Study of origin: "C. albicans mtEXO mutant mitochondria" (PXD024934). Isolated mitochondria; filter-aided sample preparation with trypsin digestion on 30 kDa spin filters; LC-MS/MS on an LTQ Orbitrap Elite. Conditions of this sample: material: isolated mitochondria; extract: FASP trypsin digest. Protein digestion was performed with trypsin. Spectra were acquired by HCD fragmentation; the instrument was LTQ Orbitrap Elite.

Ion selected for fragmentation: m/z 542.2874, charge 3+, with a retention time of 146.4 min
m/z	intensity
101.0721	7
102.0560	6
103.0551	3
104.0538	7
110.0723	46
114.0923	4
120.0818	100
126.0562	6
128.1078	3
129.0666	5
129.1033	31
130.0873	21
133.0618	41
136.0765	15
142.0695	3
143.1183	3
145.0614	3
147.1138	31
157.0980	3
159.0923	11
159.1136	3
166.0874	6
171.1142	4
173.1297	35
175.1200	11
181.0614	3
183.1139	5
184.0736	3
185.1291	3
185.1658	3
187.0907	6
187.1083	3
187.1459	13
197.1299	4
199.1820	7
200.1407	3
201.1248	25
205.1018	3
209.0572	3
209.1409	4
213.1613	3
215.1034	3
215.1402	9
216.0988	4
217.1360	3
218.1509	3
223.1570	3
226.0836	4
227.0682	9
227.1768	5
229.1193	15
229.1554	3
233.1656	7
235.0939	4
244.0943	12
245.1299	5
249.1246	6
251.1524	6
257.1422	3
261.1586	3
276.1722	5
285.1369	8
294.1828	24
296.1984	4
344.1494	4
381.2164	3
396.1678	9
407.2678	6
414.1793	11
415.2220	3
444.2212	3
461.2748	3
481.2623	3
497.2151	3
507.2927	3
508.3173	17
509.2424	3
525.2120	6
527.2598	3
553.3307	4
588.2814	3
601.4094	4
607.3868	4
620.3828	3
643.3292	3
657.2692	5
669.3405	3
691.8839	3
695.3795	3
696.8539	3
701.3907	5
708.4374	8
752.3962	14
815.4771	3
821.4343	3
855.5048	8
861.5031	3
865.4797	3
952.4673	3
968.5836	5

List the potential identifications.
1) DQEFHLFTVTLFK [99%]

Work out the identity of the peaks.
101.0721  imm Q
102.0560  imm E
110.0723  imm H
120.0818  imm F
129.1033  y1-18
130.0873  y1-17
147.1138  y1
216.0988  a2
226.0836  b2-18
227.0682  b2-17
244.0943  b2
276.1722  y2-18
294.1828  y2
396.1678  int(EFH-18)
407.2678  y3
414.1793  int(EFH)
508.3173  y4
553.3307  y9^2+
607.3868  y5
657.2692  b5
708.4374  y6
855.5048  y7
968.5836  y8

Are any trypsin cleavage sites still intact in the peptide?
Missed sites: 0.

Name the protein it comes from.
V-type proton ATPase subunit C (VMA5, Q5A2U9), residues 224 to 236.

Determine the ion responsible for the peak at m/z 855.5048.
Ion y7 is the peak at m/z 855.5048: the last 7 residues (FTVTLFK), charge 1+.